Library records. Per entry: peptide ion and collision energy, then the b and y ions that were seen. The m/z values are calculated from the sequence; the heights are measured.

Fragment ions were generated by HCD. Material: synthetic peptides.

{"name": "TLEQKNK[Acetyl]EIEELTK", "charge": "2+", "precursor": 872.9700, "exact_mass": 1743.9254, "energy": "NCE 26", "peaks": {"147.113": [10, "y1+"],"215.139": [38, "b2+"],"248.160": [51, "y2+"],"344.182": [25, "b3+"],"361.245": [29, "y3+"],"472.240": [19, "b4+"],"490.287": [41, "y4+"],"600.335": [8, "b5+"],"619.330": [37, "y5+"],"628.330": [10, "b10++"],"637.354": [27, "y10++"],"692.851": [66, "b11++"],"701.383": [85, "y11++"],"714.378": [7, "b6+"],"732.414": [32, "y6+"],"749.393": [10, "b12++"],"765.904": [100, "y12++"],"799.917": [9, "b13++"],"822.446": [20, "y13++"],"861.456": [27, "y7+"],"884.484": [20, "b7+"],"1013.526": [23, "b8+"],"1031.562": [26, "y8+"],"1126.610": [25, "b9+"],"1145.605": [94, "y9+"],"1255.653": [23, "b10+"],"1273.700": [53, "y10+"],"1384.695": [25, "b11+"],"1401.758": [18, "y11+"],"1497.780": [17, "b12+"],"1530.801": [9, "y12+"]}}

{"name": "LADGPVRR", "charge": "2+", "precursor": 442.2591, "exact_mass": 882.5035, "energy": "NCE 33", "peaks": {"175.119": [21, "y1+"],"185.128": [5, "b2+"],"264.174": [1, "y4++"],"292.685": [100, "y5++"],"300.155": [1, "b3+"],"350.198": [4, "y6++"],"385.717": [7, "y7++"],"584.363": [6, "y5+"],"699.390": [3, "y6+"],"709.399": [2, "b7+"]}}

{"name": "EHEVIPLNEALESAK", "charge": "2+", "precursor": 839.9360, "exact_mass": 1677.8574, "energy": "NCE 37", "peaks": {"147.113": [5, "y1+"],"218.150": [4, "y2+"],"267.109": [78, "b2+"],"305.182": [13, "y3+"],"396.151": [100, "b3+"],"434.225": [10, "y4+"],"495.220": [36, "b4+"],"531.267": [2, "b9++"],"547.309": [13, "y5+"],"608.304": [11, "b5+"],"618.346": [11, "y6+"],"747.388": [4, "y7+"],"818.441": [2, "b7+"],"861.431": [9, "y8+"],"974.515": [3, "y9+"],"1071.568": [47, "y10+"],"1184.652": [10, "y11+"],"1283.721": [4, "y12+"],"1412.763": [2, "y13+"]}}

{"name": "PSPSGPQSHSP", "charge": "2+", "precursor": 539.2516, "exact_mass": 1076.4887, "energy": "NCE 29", "peaks": {"116.071": [6, "y1+"],"185.092": [48, "b2+"],"203.103": [12, "y2+"],"438.204": [36, "b9++"],"447.209": [100, "y9++"],"481.720": [15, "b10++"],"490.725": [12, "y10++"],"555.252": [9, "y5+"],"652.305": [11, "y6+"],"709.326": [12, "y7+"],"796.358": [19, "y8+"],"875.401": [12, "b9+"],"893.411": [55, "y9+"],"980.443": [18, "y10+"]}}

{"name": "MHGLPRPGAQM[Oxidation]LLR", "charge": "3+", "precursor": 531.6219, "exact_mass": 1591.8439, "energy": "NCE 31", "peaks": {"175.119": [6, "y1+"],"269.107": [48, "b2+"],"326.128": [8, "b3+"],"439.212": [3, "b4+"],"451.250": [1, "y8++"],"523.272": [1, "b10++"],"577.827": [20, "y10++"],"596.789": [1, "b11++"],"634.369": [7, "y11++"],"662.880": [100, "y12++"],"731.409": [18, "y13++"],"901.492": [2, "y8+"]}}